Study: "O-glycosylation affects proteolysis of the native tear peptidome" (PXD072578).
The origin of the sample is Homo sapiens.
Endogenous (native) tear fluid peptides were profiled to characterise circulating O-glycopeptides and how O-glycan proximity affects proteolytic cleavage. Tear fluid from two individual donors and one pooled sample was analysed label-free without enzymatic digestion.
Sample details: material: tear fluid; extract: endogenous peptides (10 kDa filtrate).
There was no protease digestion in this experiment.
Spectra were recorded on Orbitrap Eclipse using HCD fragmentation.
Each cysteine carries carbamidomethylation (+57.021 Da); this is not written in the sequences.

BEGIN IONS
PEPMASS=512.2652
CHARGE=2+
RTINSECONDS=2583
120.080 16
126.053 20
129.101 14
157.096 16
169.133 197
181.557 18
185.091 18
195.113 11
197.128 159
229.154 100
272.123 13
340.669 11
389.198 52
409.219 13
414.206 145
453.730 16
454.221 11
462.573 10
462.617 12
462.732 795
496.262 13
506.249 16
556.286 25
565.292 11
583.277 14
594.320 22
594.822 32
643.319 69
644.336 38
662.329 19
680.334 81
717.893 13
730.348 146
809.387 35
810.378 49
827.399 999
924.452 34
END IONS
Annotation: 409.22 is y3+ | 556.29 is y4+ | 643.32 is y5+ | 730.35 is y6+ | 827.40 is y7+ | 414.21 is y7++ | 924.45 is y8+ | 462.73 is y8++ | 197.13 is b2+ | 809.39 is y7-H2O+ | 810.38 is y7-NH3+ | 453.73 is y8-H2O++ | 454.22 is y8-NH3++ | 169.13 is a2+ | 157.10 is internal-PS-CO | 185.09 is internal-PS | 195.11 is internal-PP | 272.12 is internal-PSS | 120.08 is F immonium
Top candidate: VPPSSFSRF
Chance of being right: 99%
PTMs: none; Calculated mass: 1022.5185 Da; Intensity explained: 85%; Bond coverage: 6 of 8; Neutral mass: 1022.516 Da